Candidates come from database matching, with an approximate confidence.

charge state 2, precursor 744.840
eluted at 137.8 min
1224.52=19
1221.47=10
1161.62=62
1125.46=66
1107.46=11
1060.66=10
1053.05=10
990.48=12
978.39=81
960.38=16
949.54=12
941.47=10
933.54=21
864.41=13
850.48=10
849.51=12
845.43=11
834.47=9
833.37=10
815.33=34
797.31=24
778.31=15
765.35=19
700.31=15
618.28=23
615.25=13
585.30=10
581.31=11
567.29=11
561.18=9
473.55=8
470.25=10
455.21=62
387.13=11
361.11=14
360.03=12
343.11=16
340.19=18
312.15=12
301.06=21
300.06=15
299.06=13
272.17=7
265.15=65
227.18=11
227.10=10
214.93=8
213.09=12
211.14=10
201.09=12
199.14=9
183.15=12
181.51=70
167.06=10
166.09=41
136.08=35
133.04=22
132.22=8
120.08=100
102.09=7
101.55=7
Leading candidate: EAC(cam)PELDYFVVF, very high
Modified residues: carbamidomethylation on C3 | Chemical formula: C70H97N13O21S | Calculated monoisotopic mass: 1487.6643 Da | Bonds covered: 7 of 11 | Protein: Fatty acid synthase (FASN, P49327) | Protein positions: 2008-2019 | Organism: Homo sapiens | Order not fixed by the main ion series: E1-A2, P4-D7
Peak labels:
120.08	F immonium
133.04	C(cam) immonium
136.08	Y immonium
166.09	y1
199.14	internal-VV
201.09	b2
227.10	internal-PE
265.15	y2
340.19	internal-PEL
343.11	b3-H2O
361.11	b3
387.13	internal-C(cam)PE
455.21	internal-PELD
618.28	internal-PELDY
765.35	internal-PELDYF
797.31	b7-H2O
815.33	b7
960.38	b8-H2O
978.39	b8
1125.46	b9
1224.52	b10

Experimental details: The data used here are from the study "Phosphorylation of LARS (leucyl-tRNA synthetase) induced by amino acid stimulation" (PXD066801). Biological source: Homo sapiens. Conditions of this sample: strain: HEK293T; material: cells; genotype: overexpression of FLAG-tagged LARS; extract: anti-FLAG affinity purification, in-gel digest of LARS band. The protease used was trypsin. Spectra from Orbitrap Eclipse.